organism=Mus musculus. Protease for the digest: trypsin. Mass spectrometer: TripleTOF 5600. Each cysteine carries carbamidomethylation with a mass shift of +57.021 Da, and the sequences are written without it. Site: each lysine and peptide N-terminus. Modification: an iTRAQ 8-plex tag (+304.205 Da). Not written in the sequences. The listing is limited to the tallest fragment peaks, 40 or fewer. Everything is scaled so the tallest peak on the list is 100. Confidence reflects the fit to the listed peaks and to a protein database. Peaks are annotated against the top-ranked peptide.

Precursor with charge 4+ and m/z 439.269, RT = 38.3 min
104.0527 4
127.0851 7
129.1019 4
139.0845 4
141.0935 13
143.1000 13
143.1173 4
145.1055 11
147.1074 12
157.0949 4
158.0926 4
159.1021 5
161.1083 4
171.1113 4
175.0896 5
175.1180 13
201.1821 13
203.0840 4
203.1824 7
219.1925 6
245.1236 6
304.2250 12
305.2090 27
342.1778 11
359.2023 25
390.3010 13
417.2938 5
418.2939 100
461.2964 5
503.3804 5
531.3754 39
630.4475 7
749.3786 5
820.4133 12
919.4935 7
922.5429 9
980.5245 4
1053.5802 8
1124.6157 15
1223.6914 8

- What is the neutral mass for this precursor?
  1753.047 Da; that is (m/z − 1.00728) times 4.

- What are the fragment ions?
  175.12 -> y1 | 359.20 -> y3 | 922.54 -> y5 | 1053.58 -> y6 | 1124.62 -> y7 | 1223.69 -> y8 | 418.29 -> b1 | 531.38 -> b2 | 630.45 -> b3 | 158.09 -> y1-NH3 | 245.12 -> y2-NH3 | 342.18 -> y3-NH3 | 390.30 -> a1 | 503.38 -> a2 | 143.12 -> int(VA-CO) | 171.11 -> int(VA) | 175.09 -> int(AM-CO) | 203.08 -> int(AM) | 104.05 -> imm. M | 305.21 -> tag ion

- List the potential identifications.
  LIVAMMKPSR (99%)

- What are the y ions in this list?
  y1, y3, y5, y6, y7 and y8.